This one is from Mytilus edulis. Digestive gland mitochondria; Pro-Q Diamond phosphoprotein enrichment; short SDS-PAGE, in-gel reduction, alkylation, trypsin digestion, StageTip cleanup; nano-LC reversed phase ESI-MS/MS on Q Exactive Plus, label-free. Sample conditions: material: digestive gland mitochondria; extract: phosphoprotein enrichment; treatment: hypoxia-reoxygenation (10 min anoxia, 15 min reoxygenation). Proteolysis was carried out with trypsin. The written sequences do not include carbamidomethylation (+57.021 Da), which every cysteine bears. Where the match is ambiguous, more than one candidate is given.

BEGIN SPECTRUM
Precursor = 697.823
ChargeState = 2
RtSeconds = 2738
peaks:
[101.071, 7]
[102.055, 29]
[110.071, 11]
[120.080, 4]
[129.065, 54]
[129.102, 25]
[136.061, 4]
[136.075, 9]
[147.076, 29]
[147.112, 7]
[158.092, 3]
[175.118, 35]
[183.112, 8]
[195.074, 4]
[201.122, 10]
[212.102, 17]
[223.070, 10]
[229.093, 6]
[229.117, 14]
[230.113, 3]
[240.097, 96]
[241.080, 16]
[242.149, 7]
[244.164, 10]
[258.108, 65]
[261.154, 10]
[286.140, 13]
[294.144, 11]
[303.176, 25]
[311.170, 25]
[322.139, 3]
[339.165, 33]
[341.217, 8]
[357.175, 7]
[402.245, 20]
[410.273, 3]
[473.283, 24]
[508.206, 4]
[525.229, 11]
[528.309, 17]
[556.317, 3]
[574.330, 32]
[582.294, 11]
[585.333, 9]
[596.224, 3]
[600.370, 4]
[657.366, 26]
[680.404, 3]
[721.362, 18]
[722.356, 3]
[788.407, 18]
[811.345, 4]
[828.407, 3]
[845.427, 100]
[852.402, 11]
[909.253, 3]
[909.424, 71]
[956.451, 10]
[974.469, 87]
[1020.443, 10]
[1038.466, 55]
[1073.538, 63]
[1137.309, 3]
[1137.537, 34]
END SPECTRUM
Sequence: EQVEGMM[+15.9949]TAVQR [near certain]
Modified residues: oxidation on M7 | Formula: C55H95N17O21S2 | Share of listed intensity explained: 73% | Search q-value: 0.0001 | From protein: PMPCB (MEDL_52818, A0A8S3U3K4) | Position in protein: 345-356 | Neutral mass: 1393.631 Da | Order not fixed by the main ion series: E1-Q2
Interpreted peaks: 101.071 [Imm-Q]; 102.055 [a1]; 158.092 [y1-NH3]; 175.118 [y1]; 201.122 [internal VE-CO]; 229.117 [internal VE]; 230.113 [a2]; 240.097 [b2-H2O]; 241.080 [b2-NH3]; 258.108 [b2]; 286.140 [internal VEG]; 303.176 [y2]; 339.165 [b3-H2O]; 357.175 [b3]; 402.245 [y3]; 473.283 [y4]; 525.229 [b5-H2O]; 556.317 [y5-H2O]; 574.330 [y5]; 657.366 [y6-CH4SO]; 721.362 [y6]; 788.407 [y7-CH4SO]; 845.427 [y8-CH4SO]; 852.402 [y7]; 909.424 [y8]; 974.469 [y9-CH4SO]; 1038.466 [y9]; 1073.538 [y10-CH4SO]; 1137.537 [y10]